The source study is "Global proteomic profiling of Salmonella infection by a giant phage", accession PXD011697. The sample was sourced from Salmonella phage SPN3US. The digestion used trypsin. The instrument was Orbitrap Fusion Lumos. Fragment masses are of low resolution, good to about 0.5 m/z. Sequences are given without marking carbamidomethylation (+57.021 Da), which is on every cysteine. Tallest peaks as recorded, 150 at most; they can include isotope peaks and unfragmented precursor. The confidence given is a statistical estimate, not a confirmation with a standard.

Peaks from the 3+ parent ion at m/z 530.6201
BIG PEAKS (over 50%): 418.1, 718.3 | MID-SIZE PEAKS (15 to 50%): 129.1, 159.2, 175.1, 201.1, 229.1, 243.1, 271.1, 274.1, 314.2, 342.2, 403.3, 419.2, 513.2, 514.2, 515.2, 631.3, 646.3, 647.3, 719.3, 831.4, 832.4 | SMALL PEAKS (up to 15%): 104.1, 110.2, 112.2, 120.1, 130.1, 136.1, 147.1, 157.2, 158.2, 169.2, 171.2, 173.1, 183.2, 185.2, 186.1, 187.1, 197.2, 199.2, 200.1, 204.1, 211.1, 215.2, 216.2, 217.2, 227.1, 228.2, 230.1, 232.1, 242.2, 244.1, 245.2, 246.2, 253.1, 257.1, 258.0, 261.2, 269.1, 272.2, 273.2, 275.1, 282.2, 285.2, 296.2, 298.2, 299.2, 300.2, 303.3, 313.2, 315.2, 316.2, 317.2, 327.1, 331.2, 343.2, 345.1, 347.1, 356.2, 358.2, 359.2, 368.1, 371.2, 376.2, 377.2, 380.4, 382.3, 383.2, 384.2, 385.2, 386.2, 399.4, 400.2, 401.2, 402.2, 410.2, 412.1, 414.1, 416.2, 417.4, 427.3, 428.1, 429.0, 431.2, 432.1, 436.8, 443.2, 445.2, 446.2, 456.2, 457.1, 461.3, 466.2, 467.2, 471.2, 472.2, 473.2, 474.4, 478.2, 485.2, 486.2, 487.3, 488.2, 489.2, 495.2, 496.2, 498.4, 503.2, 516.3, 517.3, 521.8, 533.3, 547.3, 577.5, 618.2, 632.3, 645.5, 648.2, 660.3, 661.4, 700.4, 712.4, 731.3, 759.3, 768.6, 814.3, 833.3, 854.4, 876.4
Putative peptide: [Delta:H(2)C(2)]-IMFPMIISVEEVR [probable, 90%]
Mods: an acetaldehyde adduct on the N-terminus | Theoretical neutral mass: 1588.8357 Da | Matched intensity: 40% | Backbone bonds with an ion: 10 of 12 | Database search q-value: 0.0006
Peak identities: 104.1 immonium M | 120.1 immonium F | 175.1 y1+ | 243.1 a2+ | 271.1 b2+ | 274.1 y2+ | 403.3 y3+ | 416.2 y7++ | 418.1 b3+ | 419.2 b3+ M+1 | 514.2 y4-H2O+ | 515.2 b4+ | 516.3 b4+ M+1 | 631.3 y5+ | 632.3 y5+ M+1 | 646.3 b5+ | 718.3 y6+ | 719.3 y6+ M+1 | 759.3 b6+ | 831.4 y7+